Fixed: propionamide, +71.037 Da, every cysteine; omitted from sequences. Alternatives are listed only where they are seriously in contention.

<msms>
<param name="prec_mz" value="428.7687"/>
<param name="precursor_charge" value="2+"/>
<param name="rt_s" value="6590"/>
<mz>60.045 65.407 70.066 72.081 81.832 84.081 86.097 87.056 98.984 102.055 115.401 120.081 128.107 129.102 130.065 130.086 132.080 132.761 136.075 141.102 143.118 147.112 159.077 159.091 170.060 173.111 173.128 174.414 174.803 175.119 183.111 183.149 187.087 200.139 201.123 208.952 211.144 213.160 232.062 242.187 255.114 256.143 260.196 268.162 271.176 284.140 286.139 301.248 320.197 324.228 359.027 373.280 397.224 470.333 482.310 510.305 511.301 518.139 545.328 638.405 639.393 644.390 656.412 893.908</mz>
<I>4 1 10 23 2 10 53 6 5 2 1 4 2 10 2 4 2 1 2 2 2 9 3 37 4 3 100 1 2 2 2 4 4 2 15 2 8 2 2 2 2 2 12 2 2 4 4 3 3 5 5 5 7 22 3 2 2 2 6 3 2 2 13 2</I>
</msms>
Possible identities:
#1 SLWPLLK (0.95)
Theoretical neutral mass: 855.5218 Da
Intensity explained: 74%
Bonds covered: 5 of 6
From protein: Eukaryotic translation initiation factor 2A (PANT1444_LOCUS16556, A0A7S0F6W5)
Protein positions: 139-145
Explained peaks: 60.045: a(1); 70.066: immonium P; 84.081: immonium K-NH3; 86.097: immonium L/I; 129.102: y(1)-H2O; 130.086: y(1)-NH3; 147.112: y(1); 159.091: immonium W; 173.128: a(2); 183.111: b(2)-H2O; 183.149: int. PL-CO; 201.123: b(2); 211.144: int. PL; 242.187: y(2)-H2O; 256.143: int. WP-CO; 260.196: y(2); 284.140: int. WP; 320.197: y(5)-NH3^2; 324.228: int. PLL; 373.280: y(3); 397.224: int. LWP; 470.333: y(4); 510.305: int. LWPL; 656.412: y(5)

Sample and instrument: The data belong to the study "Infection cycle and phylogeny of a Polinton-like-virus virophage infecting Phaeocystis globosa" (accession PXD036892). Experimental condition: method: Q Exactive HF. Proteolysis: trypsin. The technique used to fragment the peptides was HCD.